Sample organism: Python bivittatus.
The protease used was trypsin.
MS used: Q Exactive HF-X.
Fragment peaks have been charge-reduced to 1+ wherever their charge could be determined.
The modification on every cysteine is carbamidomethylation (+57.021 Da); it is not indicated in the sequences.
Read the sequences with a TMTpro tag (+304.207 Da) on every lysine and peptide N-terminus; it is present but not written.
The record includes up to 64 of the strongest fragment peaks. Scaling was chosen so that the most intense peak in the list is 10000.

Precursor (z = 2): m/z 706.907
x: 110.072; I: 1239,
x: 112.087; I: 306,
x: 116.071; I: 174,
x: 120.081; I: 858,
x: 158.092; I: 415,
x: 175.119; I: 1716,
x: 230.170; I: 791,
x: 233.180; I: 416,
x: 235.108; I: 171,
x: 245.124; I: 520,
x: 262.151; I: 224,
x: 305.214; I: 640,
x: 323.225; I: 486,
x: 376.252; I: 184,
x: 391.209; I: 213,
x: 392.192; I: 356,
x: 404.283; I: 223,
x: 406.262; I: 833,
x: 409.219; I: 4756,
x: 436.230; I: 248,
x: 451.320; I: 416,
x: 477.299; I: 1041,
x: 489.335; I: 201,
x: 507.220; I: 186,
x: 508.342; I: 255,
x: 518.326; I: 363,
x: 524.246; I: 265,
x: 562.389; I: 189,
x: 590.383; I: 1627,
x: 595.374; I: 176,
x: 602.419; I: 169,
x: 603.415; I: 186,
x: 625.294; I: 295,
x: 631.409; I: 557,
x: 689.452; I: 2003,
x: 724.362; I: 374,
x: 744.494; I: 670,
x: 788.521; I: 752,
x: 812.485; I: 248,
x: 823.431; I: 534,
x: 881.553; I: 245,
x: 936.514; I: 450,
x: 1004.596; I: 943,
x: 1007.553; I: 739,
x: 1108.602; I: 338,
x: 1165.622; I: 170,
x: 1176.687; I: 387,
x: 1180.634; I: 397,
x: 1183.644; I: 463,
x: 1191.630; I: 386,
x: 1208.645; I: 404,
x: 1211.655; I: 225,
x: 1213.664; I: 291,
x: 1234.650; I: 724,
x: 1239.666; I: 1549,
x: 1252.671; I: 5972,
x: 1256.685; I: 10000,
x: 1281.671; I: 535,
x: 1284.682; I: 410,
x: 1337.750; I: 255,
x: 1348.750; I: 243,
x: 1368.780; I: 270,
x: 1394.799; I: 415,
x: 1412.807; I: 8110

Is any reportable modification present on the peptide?
No modification to report.

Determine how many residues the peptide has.
It contains 10 residues.

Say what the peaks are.
y1 175.12
y2 262.15
y3 409.22
y4 524.25
y5 625.29
y6 724.36
y7 823.43
y8 936.51
y9 1007.55
b1 406.26
b2 477.30
b3 590.38
b4 689.45
b5 788.52
b7 1004.60
y1-NH3 158.09
y2-NH3 245.12
y3-H2O 391.21
y3-NH3 392.19
y4-NH3 507.22
a3 562.39
p 1412.81
imm(R-NH3) 112.09
imm(F) 120.08
cleaved tag 305.21

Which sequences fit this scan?
1) TAIVVTDFSR, almost certain, 99%

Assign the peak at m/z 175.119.
The identity of the m/z 175.119 peak is y1: the last residue (R), charge 1+.

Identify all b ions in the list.
b1, b2, b3, b4, b5 and b7.

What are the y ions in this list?
y1, y2, y3, y4, y5, y6, y7, y8 and y9.

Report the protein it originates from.
Inactive hydroxysteroid dehydrogenase-like protein 1 (HSDL1, A0A9F5N155), residues 119 to 128.